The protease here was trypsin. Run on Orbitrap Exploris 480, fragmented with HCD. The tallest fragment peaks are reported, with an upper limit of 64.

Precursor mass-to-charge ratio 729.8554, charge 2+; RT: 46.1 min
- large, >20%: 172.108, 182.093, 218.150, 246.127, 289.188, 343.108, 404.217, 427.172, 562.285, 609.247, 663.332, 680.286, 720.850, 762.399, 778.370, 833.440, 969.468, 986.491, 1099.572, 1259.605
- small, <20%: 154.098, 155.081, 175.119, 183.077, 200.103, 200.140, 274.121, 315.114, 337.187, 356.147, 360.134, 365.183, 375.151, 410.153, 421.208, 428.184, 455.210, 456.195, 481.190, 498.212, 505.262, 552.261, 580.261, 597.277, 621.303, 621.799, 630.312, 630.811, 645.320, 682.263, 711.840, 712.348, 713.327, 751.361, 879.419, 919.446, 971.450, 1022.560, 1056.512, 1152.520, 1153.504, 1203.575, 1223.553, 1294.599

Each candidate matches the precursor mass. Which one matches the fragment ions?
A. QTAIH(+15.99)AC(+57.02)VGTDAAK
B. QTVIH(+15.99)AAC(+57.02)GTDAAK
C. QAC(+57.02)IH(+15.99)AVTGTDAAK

Best fit: C
Matched b and y ion counts: 5 for A, 5 for B and 14 for C.

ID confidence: high
Annotation: a2 172.108; b2-H2O 182.093; b2-NH3 183.077; b2 200.103; y2-H2O 200.140; y2 218.150; internal-C(+57.02)I-CO 246.127; internal-C(+57.02)I 274.121; y3 289.188; b3-NH3 343.108; b3 360.134; internal-TGTD 375.151; y4 404.217; b4-H2O 455.210; b4-NH3 456.195; internal-AC(+57.02)IH(+15.99) 498.212; y5 505.262; y6 562.285; b5-NH3 609.247; y12-H2O++ 621.303; y12-NH3++ 621.799; y12++ 630.312; y12++ M+1 630.811; y7-H2O 645.320; y7 663.332; b6-NH3 680.286; p-H2O++ 720.850; y8 762.399; b7-H2O 778.370; y9 833.440; b8-H2O 879.419; y10-NH3 969.468; y10 986.491; y11 1099.572; b11-H2O 1152.520; b11-NH3 1153.504; b12-H2O 1223.553; y12 1259.605